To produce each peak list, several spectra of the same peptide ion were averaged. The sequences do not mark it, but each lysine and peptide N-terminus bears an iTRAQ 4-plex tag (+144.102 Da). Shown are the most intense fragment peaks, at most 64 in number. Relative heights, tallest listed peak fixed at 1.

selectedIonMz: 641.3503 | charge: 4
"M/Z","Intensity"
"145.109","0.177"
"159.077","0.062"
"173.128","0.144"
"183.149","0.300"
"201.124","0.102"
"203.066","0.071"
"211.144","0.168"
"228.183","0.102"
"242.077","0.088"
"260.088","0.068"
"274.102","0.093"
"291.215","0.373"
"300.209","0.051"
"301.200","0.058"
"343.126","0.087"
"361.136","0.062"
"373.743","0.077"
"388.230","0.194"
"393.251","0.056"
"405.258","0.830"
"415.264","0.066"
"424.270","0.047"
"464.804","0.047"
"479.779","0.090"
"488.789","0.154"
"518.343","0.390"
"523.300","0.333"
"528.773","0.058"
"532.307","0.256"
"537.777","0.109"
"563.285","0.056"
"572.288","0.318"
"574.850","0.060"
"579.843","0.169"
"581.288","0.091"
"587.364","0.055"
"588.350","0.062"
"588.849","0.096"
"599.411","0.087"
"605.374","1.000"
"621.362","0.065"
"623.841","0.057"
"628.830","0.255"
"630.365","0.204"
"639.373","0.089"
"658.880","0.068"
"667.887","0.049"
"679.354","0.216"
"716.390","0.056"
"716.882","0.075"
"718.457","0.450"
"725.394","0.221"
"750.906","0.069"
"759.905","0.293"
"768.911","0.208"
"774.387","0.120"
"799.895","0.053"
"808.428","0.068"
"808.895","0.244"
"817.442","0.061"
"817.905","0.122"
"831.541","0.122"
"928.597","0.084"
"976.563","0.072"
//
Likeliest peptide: KLS[Phospho]FTESLTGDSPLLSLNK, very strong
Mods: phosphorylation on S3
Formula: C103[13C]9H189N25[15N]3O37P
Calculated mass: 2561.3719 Da
Intensity explained: 77%
Bonds covered: 10 of 18
From protein: Nuclear factor NF-kappa-B p105 subunit (Nfkb1, P25799)
Explained peaks: 605.37 [y4], 405.26 [y2], 718.46 [y5], 518.34 [y3], 291.22 [y1], 572.29 [b7-H2O++], 183.15 [PL-CO internal], 532.31 [b7-H3PO4++], 628.83 [b8-H2O++], 808.90 [b12-H2O++], 725.39 [b11-H3PO4++], 768.91 [b12-H3PO4++], 388.23 [y2-NH3], 145.11 [intact tag], 211.14 [PL internal], 488.79 [b6-H3PO4++], 173.13 [SL-CO internal], 817.91 [b12++], 831.54 [y6], 774.39 [b11++], 537.78 [b6++], 201.12 [SL internal], 588.85 [b8-H3PO4++], 274.10 [TGD internal], 581.29 [b7++], 639.37 [b9-H3PO4++], 242.08 [GDS-H2O internal], 599.41 [b3-H3PO4], 928.60 [y7], 373.74 [b4-H3PO4++], 976.56 [b6-H3PO4], 203.07 [DS internal], 260.09 [GDS internal], 361.14 [TGDS internal], 159.08 [TG internal], 588.35 [y4-NH3], 817.44 [b13-H3PO4++], 528.77 [b6-H2O++], 587.36 [y4-H2O], 300.21 [b3-H3PO4++], 667.89 [b10-H3PO4++], 424.27 [b5-H3PO4++], 464.80 [y7++]

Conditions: Source organism: Mus musculus. How were the ions fragmented? By HCD.